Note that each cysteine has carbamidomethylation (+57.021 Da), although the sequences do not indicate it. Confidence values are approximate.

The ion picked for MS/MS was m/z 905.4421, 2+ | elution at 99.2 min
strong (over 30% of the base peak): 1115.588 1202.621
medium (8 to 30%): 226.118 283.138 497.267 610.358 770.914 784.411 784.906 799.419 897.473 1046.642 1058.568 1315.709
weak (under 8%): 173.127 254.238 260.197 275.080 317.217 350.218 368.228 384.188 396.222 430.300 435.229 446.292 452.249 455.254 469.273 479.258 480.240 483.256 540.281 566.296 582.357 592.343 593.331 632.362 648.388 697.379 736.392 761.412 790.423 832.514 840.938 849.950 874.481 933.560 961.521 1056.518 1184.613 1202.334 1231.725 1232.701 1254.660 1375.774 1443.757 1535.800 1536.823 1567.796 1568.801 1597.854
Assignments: 1046.642 y10, 933.560 y9, 275.080 b2, 648.388 y6, 1535.800 y15, 832.514 y8, 1375.774 y14, 1231.725 y12, 260.197 y2, 446.292 y4
Putative IDs:
#1 NCCGSNALTALTTSVLK - probable, 90%
Modified residues: only the fixed ones | Formula: C73H128N22O27S2 | Calculated mass: 1808.8761 Da | Precursor error: -3.5 ppm | Protein match: Tetraspanin (Cd81, G3HXZ3) | Protein positions: 155-171 | Observed mass: 1808.870 Da | Peptide ends: one end was not made by the enzyme

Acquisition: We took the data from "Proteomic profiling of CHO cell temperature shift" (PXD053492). Source organism: Cricetulus griseus. Conditions of this sample: strain: CHO-K1 (monoclonal antibody producing); material: cells; medium: SFM-II; treatment: temperature shift to 31 °C. Enzyme used for proteolysis: trypsin. MS/MS on Orbitrap Eclipse, fragmentation by HCD.